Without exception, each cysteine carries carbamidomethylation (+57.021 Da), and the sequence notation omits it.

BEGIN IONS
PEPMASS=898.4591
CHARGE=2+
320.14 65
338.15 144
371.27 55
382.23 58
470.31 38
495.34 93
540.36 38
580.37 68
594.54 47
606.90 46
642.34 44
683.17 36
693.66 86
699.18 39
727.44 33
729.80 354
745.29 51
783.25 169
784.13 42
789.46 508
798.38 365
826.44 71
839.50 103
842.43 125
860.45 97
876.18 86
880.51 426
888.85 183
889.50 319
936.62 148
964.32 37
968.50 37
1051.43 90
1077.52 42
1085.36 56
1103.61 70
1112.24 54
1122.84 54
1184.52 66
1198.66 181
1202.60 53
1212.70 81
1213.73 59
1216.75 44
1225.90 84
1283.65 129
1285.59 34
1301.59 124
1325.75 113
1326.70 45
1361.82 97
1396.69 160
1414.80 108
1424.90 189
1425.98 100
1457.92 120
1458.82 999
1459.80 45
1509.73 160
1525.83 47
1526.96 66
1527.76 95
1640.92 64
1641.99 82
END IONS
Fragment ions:
320.14	b_3-18
338.15	b_3
382.23	y_4
495.34	y_5
580.37	b_5-18
594.54	y_6
693.66	y_7
727.44	b_6-18
729.80	y_13^2
745.29	b_6
789.46	y_14-18^2
798.38	y_14^2
842.43	b_7-18
860.45	b_7
889.50	precursor-18^2
936.62	y_9
1085.36	b_9-18
1103.61	b_9
1184.52	b_10-18
1198.66	y_11
1202.60	b_10
1283.65	b_11-18
1301.59	b_11
1361.82	y_12
1396.69	b_12-18
1414.80	b_12
1458.82	y_13
1459.80	y_13 M+1
1509.73	b_13-18
1527.76	b_13
Putative peptide: EAHPYFDQDVVIIGGK[+8.0142]
How sure: very strong, 99%
PTMs: a heavy SILAC label on K16 | Mass error: +0.2 ppm | Matched intensity: 64% | Backbone bonds with an ion: 11 of 15 | Organism: Staphylococcus aureus | Residues whose order the peaks leave open: E1-A2, Q8-D9, G14-K16

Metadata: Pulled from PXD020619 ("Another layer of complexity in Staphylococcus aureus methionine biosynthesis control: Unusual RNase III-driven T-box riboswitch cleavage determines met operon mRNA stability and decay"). Species of origin: Staphylococcus aureus subsp. aureus str. Newman. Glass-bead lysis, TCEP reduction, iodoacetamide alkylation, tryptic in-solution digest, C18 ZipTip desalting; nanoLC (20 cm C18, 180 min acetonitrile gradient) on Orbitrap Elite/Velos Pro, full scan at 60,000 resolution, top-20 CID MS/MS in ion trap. Sample conditions: strain: Newman; material: cells; medium: chemically defined medium without methionine; treatment: methionine addition after methionine deprivation; dose: 10 mM methionine. The digest was prepared with trypsin. Fragment tolerance: 0.5 m/z.